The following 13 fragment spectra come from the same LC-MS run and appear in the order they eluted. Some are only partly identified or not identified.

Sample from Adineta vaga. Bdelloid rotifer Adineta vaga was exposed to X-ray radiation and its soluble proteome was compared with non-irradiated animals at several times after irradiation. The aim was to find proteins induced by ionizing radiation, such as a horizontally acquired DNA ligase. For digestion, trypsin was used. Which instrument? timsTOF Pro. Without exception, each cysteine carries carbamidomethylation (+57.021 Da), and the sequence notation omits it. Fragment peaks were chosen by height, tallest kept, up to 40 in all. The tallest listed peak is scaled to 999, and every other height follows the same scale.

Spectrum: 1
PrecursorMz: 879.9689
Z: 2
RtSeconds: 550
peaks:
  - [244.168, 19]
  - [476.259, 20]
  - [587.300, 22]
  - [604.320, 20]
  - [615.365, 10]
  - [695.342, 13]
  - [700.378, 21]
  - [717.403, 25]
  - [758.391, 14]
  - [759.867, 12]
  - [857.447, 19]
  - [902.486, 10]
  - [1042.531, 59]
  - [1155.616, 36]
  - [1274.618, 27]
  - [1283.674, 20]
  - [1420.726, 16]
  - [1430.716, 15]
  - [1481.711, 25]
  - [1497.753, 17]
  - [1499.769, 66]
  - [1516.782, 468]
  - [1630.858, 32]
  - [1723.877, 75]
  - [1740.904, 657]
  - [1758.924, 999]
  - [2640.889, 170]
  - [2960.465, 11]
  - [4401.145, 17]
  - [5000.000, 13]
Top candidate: QLPHQLGQNEQNKPK, probability 0.90
Peak labels:
| m/z | ion |
|---|---|
| 1758.924 | parent |
| 1499.769 | y13-H2O |
| 1042.531 | y9 |
| 1155.616 | y10 |
| 1630.858 | y14 |
| 717.403 | b6 |
| 587.300 | b5-NH3 |
| 700.378 | b6-NH3 |
| 476.259 | b4 |
| 604.320 | b5 |
| 1283.674 | y11 |
| 244.168 | y2 |
| 857.447 | y7 |
| 1497.753 | b13-H2O |
| 1420.726 | y12 |
| 758.391 | b13++ |
| 902.486 | b8 |

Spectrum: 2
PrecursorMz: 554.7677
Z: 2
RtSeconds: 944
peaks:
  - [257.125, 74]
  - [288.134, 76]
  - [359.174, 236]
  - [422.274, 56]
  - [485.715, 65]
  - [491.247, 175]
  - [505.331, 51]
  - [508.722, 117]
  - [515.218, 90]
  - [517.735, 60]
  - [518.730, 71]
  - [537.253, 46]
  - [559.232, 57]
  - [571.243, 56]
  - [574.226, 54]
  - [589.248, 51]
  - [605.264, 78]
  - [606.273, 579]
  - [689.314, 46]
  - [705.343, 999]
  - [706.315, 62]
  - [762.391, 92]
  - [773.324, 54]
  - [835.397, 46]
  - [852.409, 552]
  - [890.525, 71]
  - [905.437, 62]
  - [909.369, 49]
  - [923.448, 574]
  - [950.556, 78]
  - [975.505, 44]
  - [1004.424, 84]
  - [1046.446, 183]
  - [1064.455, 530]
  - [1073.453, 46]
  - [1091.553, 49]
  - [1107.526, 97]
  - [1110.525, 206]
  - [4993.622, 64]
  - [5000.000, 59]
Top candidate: ANAFVDNETK, probability 0.99
Peak labels:
| m/z | ion |
|---|---|
| 705.343 | y6 |
| 606.273 | y5 |
| 923.448 | y8 |
| 852.409 | y7 |
| 491.247 | y4 |
| 257.125 | b3 |
| 905.437 | y8-H2O |
| 589.248 | y5-NH3 |

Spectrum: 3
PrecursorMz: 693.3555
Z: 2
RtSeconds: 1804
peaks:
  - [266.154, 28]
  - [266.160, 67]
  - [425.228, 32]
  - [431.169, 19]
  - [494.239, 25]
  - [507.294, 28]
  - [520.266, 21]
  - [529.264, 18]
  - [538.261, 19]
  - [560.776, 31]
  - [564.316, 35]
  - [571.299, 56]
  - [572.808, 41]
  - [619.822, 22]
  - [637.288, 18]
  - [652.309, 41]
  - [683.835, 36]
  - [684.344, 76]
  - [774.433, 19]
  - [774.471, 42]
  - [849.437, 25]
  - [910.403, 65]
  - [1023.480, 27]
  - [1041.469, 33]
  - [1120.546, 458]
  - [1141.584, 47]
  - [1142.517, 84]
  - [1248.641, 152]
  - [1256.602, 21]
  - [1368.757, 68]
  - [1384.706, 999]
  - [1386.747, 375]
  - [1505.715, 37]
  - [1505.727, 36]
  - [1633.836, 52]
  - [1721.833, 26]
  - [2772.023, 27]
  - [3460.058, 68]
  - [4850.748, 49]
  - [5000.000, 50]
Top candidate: HKPLCADFLER, probability 0.99
Peak labels:
| m/z | ion |
|---|---|
| 1120.546 | y9 |
| 1248.641 | y10 |
| 684.344 | parent-H2O++ |
| 266.160 | b2 |
| 910.403 | y7 |
| 564.316 | y4 |
| 560.776 | y9++ |
| 1023.480 | y8 |
Probable co-eluting peptide: KLTNQFNFSER [z=2] - y4 538.261, y5 652.309, y8 1041.469, y9 1142.517

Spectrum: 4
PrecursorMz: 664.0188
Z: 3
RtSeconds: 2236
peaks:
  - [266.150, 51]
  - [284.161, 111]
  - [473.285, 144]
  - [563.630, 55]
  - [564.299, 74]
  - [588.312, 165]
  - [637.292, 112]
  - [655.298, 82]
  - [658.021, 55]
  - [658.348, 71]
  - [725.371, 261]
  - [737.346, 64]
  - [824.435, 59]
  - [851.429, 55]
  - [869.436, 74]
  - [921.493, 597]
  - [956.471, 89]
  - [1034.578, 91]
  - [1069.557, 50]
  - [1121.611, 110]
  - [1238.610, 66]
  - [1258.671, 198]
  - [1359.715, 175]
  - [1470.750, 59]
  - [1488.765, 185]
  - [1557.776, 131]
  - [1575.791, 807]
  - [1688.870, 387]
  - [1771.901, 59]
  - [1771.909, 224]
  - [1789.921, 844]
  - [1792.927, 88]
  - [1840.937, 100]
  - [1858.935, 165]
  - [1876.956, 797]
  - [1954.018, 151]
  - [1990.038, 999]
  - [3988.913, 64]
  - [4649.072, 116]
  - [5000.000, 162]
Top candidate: LSTLSETHSLPVHEGQVR, probability 0.99
Peak labels:
| m/z | ion |
|---|---|
| 1990.038 | parent |
| 1789.921 | y16 |
| 1575.791 | y14 |
| 1876.956 | y17 |
| 921.493 | y8 |
| 1688.870 | y15 |
| 725.371 | y6 |
| 1771.909 | y16-H2O |
| 1258.671 | y11 |
| 1488.765 | y13 |
| 1359.715 | y12 |
| 1858.935 | y17-H2O |
| 588.312 | y5 |
| 1557.776 | y14-H2O |
| 284.161 | b3-H2O |
| 1121.611 | y10 |
| 1034.578 | y9 |
| 956.471 | b9 |
| 869.436 | b8 |
| 658.348 | parent-NH3+++ |
| 1470.750 | y13-H2O |
| 824.435 | y7 |
| 851.429 | b8-H2O |
| 658.021 | parent-H2O+++ |
| 563.630 | y15+++ |
| 1069.557 | b10 |

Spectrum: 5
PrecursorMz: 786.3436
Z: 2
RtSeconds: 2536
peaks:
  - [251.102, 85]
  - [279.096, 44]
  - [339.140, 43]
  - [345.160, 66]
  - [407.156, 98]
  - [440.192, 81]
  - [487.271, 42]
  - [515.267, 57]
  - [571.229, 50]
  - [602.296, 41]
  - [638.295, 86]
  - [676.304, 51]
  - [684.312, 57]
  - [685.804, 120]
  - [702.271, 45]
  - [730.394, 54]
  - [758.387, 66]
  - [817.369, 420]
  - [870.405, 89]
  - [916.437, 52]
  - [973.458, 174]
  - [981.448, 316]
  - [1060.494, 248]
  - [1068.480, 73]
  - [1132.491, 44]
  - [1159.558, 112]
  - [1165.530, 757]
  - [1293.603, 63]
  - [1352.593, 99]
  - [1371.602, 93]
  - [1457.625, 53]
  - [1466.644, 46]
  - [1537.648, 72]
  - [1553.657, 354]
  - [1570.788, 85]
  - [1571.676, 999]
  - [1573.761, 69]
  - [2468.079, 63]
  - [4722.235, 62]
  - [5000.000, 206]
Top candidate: NSHTMMFNFETGR, probability 0.90
Peak labels:
| m/z | ion |
|---|---|
| 1571.676 | parent |
| 685.804 | y11++ |
| 1352.593 | y11-H2O |
| 870.405 | y7 |
| 440.192 | b4 |
| 1457.625 | y12 |
| 571.229 | b5 |
| 702.271 | b6 |
| 1132.491 | y9 |
| 339.140 | b3 |

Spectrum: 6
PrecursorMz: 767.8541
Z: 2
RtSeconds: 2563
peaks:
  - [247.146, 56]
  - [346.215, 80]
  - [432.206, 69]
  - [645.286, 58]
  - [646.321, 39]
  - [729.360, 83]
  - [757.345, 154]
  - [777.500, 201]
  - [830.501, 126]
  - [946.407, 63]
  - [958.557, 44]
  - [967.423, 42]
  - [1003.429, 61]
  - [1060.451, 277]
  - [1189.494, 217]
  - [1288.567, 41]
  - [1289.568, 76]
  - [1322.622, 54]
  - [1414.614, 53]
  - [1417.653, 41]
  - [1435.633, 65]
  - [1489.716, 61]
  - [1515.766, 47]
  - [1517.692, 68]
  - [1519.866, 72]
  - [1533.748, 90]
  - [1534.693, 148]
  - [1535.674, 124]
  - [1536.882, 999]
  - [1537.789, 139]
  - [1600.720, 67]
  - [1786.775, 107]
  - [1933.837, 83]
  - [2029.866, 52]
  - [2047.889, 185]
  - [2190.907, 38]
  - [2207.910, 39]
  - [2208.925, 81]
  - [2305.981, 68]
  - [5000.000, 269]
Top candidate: VFVEGGGCSGFQYK, probability 0.99
Peak labels:
| m/z | ion |
|---|---|
| 1060.451 | y10 |
| 1189.494 | y11 |
| 1534.693 | parent |
| 729.360 | y6 |
| 346.215 | b3 |
| 1435.633 | y13 |
| 946.407 | y8 |
| 1003.429 | y9 |
| 247.146 | b2 |
| 1288.567 | y12 |
| 646.321 | b7 |

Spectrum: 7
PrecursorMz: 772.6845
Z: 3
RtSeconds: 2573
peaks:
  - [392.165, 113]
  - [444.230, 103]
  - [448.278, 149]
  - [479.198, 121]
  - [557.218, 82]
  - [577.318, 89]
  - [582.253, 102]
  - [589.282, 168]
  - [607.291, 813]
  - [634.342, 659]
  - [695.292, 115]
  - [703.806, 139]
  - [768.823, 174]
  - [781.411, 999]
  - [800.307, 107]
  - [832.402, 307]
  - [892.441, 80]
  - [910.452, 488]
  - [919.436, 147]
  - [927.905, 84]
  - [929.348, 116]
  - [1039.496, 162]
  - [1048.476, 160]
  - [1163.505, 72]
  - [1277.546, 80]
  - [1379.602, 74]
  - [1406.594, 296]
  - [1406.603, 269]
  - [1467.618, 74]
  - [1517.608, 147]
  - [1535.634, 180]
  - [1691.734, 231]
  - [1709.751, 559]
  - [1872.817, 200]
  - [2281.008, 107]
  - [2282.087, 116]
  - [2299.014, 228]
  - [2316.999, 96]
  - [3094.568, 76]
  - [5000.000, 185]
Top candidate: KSPMYPGASEDNEDFAESTLK, probability 0.70
Peak labels:
| m/z | ion |
|---|---|
| 607.291 | b5 |
| 1709.751 | y16 |
| 910.452 | y8 |
| 832.402 | b8 |
| 1406.594 | b13 |
| 1691.734 | y16-H2O |
| 1872.817 | y17 |
| 589.282 | b5-H2O |
| 1039.496 | y9 |
| 1048.476 | b10 |
| 448.278 | y4 |
| 919.436 | b9 |
| 703.806 | b13++ |
| 479.198 | int. SPMY |
| 695.292 | b13-NH3++ |
| 392.165 | int. PMY |
| 444.230 | b4 |
| 582.253 | b11++ |
| 577.318 | y5 |
| 927.905 | y17-H2O++ |
| 557.218 | int. PGASED |
| 892.441 | y8-H2O |
| 1277.546 | b12 |
| 1467.618 | y13-NH3 |
| 1379.602 | y12-H2O |
| 1163.505 | b11 |

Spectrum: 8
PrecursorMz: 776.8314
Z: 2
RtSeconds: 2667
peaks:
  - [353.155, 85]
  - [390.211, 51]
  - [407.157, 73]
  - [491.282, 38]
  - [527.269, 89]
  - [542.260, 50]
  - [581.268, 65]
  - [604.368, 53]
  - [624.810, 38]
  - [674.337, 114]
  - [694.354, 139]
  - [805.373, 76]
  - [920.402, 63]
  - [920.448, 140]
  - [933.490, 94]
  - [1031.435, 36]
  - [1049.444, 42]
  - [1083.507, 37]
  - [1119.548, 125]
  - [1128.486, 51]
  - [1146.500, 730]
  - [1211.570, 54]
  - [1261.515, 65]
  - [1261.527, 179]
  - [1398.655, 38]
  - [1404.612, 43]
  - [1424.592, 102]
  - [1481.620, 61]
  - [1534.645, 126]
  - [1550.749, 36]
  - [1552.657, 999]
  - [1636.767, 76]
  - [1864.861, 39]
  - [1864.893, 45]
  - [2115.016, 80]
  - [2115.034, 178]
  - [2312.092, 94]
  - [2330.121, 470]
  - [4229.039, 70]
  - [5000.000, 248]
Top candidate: AGYDPEDMFHTNR, probability 0.99
Peak labels:
| m/z | ion |
|---|---|
| 1552.657 | parent |
| 1146.500 | y9 |
| 1261.527 | y10 |
| 674.337 | y5 |
| 1424.592 | y11 |
| 527.269 | y4 |
| 353.155 | int. HTN |
| 805.373 | y6 |
| 407.157 | b4 |
| 920.402 | y7 |
| 1481.620 | y12 |
| 390.211 | y3 |
| 1128.486 | y9-H2O |
| 1049.444 | y8 |
| 1031.435 | y8-H2O |

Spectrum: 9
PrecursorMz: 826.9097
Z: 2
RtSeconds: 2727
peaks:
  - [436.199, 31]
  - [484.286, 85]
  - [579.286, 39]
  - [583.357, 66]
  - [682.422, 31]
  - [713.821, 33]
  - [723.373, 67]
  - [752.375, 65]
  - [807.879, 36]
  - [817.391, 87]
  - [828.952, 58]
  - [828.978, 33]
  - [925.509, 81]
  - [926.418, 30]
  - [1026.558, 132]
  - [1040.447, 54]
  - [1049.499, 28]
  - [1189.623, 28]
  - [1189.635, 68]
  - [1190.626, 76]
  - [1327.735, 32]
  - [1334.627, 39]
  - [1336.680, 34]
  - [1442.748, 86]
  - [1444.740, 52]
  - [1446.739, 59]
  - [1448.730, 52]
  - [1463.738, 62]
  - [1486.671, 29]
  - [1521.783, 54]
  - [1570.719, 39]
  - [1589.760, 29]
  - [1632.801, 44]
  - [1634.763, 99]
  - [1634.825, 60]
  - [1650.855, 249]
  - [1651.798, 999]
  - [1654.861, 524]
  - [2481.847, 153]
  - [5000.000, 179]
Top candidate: MGQFYTDQVVSIHK, probability 0.99
Peak labels:
| m/z | ion |
|---|---|
| 1026.558 | y9 |
| 484.286 | y4 |
| 925.509 | y8 |
| 583.357 | y5 |
| 752.375 | y13-H2O++ |
| 1446.739 | y12-H2O |
| 1521.783 | y13 |
| 1336.680 | y11 |
| 682.422 | y6 |
| 1189.623 | y10 |

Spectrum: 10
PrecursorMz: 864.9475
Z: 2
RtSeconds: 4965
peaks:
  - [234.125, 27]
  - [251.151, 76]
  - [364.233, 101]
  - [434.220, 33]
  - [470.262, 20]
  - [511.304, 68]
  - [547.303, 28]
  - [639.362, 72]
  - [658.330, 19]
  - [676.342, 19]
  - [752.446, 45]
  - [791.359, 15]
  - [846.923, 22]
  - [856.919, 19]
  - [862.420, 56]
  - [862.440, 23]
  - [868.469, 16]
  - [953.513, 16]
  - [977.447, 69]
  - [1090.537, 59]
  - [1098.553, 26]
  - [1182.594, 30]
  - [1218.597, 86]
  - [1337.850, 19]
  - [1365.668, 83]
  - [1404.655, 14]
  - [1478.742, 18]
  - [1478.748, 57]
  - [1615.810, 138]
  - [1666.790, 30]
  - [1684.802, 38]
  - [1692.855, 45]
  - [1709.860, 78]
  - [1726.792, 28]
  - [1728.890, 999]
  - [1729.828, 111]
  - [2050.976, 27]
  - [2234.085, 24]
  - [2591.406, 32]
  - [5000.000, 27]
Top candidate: LHLFQLDWELMQR, probability 0.99
Peak labels:
| m/z | ion |
|---|---|
| 1728.890 | parent |
| 1615.810 | y12 |
| 364.233 | b3 |
| 1218.597 | y9 |
| 1365.668 | y10 |
| 251.151 | b2 |
| 639.362 | b5 |
| 977.447 | y7 |
| 511.304 | b4 |
| 1090.537 | y8 |
| 1478.748 | y11 |
| 862.420 | y6 |
| 752.446 | b6 |
| 434.220 | y3 |
| 1182.594 | b9 |
| 547.303 | y4 |
| 658.330 | y5-H2O |
| 676.342 | y5 |

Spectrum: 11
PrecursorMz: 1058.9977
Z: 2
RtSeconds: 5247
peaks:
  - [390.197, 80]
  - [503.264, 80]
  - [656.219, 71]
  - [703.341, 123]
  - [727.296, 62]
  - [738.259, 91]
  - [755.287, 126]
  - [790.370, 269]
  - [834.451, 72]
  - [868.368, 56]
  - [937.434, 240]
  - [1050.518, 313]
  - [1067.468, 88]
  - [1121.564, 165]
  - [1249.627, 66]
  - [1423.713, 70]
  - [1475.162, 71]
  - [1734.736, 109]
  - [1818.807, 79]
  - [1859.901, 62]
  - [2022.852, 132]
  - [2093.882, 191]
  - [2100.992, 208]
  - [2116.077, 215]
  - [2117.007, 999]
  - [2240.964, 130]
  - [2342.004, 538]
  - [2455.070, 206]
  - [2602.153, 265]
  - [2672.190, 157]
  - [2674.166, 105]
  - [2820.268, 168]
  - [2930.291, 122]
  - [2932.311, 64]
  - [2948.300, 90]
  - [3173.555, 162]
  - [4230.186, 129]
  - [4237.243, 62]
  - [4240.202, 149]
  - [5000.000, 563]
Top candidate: MNSCYVLQALFSNDDAIR, probability 0.90
Peak labels:
| m/z | ion |
|---|---|
| 1050.518 | y9 |
| 790.370 | y7 |
| 937.434 | y8 |
| 1121.564 | y10 |
| 755.287 | b6 |
| 703.341 | y6 |
| 738.259 | b6-NH3 |
| 1067.468 | b9 |
| 656.219 | b5 |
| 1249.627 | y11 |
| 727.296 | a6 |
| 868.368 | b7 |

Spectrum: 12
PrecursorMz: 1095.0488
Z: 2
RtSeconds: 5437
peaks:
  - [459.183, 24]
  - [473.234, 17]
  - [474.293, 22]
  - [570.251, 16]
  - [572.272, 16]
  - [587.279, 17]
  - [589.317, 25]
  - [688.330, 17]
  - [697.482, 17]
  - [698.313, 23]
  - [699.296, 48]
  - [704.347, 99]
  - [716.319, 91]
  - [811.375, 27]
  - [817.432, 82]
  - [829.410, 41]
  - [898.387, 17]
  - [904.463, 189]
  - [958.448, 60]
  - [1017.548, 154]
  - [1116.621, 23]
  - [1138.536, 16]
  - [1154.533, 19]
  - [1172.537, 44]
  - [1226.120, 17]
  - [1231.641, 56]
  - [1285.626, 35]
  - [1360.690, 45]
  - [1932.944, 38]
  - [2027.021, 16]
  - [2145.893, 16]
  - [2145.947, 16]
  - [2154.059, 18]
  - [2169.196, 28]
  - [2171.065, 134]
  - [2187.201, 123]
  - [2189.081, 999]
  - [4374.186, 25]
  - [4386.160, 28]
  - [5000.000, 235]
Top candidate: SGISQNELEDVLSLDDDVLK, probability 0.99
Peak labels:
| m/z | ion |
|---|---|
| 2189.081 | parent |
| 904.463 | y8 |
| 1017.548 | y9 |
| 704.347 | y6 |
| 716.319 | b7 |
| 817.432 | y7 |
| 958.448 | b9 |
| 1231.641 | y11 |
| 699.296 | b7-NH3 |
| 1360.690 | y12 |
| 1172.537 | b11 |
| 829.410 | b8 |
| 1285.626 | b12 |
| 589.317 | y5 |
| 459.183 | int. SQNE |
| 1116.621 | y10 |
| 698.313 | b7-H2O |
| 474.293 | y4 |
| 1154.533 | b11-H2O |
| 473.234 | b5 |
| 587.279 | b6 |
| 688.330 | a7 |
| 2027.021 | y18-H2O |
| 570.251 | b6-NH3 |

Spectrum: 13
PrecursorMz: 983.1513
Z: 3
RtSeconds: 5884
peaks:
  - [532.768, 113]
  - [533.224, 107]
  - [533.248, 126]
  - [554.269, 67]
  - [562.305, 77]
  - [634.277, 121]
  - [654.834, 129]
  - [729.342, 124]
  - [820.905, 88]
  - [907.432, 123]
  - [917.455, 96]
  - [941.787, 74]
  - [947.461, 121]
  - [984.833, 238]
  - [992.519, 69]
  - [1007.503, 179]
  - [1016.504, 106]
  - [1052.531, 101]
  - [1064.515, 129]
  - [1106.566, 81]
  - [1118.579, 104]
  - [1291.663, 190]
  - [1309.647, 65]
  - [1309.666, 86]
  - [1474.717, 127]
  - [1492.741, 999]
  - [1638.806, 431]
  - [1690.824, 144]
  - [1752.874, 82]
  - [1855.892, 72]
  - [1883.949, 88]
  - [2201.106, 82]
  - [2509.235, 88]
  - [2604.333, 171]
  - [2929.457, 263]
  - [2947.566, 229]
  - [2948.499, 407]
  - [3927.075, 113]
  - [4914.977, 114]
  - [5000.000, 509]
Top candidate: SSGSDVTIVAFMIFP[Oxidation]TATNNFNIESLR, probability 0.90
Peak labels:
| m/z | ion |
|---|---|
| 1492.741 | y13 |
| 1007.503 | y17-NH3++ |
| 1064.515 | b11 |
| 1474.717 | y13-H2O |
| 729.342 | b8-H2O |
| 634.277 | b7 |
| 533.224 | b6 |
| 917.455 | b10 |
| 1883.949 | y16 |
| 1752.874 | y15 |
| 2201.106 | y19 |
| 1106.566 | y9 |
| 992.519 | y8 |